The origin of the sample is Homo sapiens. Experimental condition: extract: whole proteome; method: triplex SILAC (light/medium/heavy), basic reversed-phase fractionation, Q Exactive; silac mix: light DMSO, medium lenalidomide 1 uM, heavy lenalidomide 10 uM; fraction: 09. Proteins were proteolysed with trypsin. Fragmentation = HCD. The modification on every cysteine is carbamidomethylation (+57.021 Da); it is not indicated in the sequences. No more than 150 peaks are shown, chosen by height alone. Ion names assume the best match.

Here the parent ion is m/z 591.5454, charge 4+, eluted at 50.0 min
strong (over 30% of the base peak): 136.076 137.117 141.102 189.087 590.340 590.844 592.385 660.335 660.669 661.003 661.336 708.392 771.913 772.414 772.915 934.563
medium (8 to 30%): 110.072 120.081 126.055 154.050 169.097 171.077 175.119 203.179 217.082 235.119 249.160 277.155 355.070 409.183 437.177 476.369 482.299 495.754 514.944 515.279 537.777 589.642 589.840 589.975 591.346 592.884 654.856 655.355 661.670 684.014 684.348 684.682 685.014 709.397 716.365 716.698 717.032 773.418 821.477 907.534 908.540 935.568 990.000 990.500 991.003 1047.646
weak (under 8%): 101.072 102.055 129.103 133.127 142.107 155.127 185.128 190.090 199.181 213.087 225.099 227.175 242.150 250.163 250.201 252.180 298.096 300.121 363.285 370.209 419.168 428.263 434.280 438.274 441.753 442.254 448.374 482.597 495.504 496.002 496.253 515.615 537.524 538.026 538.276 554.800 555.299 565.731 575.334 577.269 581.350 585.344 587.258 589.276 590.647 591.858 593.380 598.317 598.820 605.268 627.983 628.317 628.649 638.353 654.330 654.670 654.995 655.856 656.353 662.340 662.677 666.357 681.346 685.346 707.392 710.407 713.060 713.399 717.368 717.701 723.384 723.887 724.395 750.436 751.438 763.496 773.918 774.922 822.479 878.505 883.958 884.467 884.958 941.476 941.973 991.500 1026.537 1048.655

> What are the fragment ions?
102.06 imm E; 110.07 imm H; 120.08 imm F; 136.08 imm Y; 175.12 y1; 189.09 a2; 190.09 a2 M+1; 217.08 b2; 242.15 ALG internal; 300.12 PDS internal; 437.18 PDSH internal; 441.75 y7++; 442.25 y7++ M+1; 482.60 y12+++; 514.94 y13+++; 515.28 y13+++ M+1; 515.62 y13+++ M+2; 537.52 y19++++; 537.78 y19++++ M+1; 538.03 y19++++ M+2; 538.28 y19++++ M+3; 554.80 y9++; 555.30 y9++ M+1; 589.64 y15+++; 589.98 y15+++ M+1; 598.32 y10++; 598.82 y10++ M+1; 605.27 PAPDSH internal; 627.98 y16+++; 628.32 y16+++ M+1; 628.65 y16+++ M+2; 654.86 y11++; 655.36 y11++ M+1; 655.86 y11++ M+2; 656.35 y11++ M+3; 660.34 y17+++; 660.67 y17+++ M+1; 661.00 y17+++ M+2; 661.34 PHLSPE internal; 662.34 PHLSPE internal M+1; 681.35 y5-NH3; 684.01 y18+++; 684.35 y18+++ M+1; 684.68 y18+++ M+2; 685.01 y18+++ M+3; 716.37 y19+++; 716.70 y19+++ M+1; 717.03 y19+++ M+2; 717.37 y19+++ M+3; 723.38 y12++; 723.89 y12++ M+1; 724.40 y12++ M+2; 771.91 y13++; 772.41 y13++ M+1; 772.92 y13++ M+2; 773.42 y13++ M+3; 883.96 y15++; 884.47 y15++ M+1; 941.48 y16++; 941.97 y16++ M+1; 990.00 y17++; 990.50 y17++ M+1; 991.00 y17++ M+2; 991.50 y17++ M+3

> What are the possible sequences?
SEPAPDSHPHLSPEALGYFRR (99%)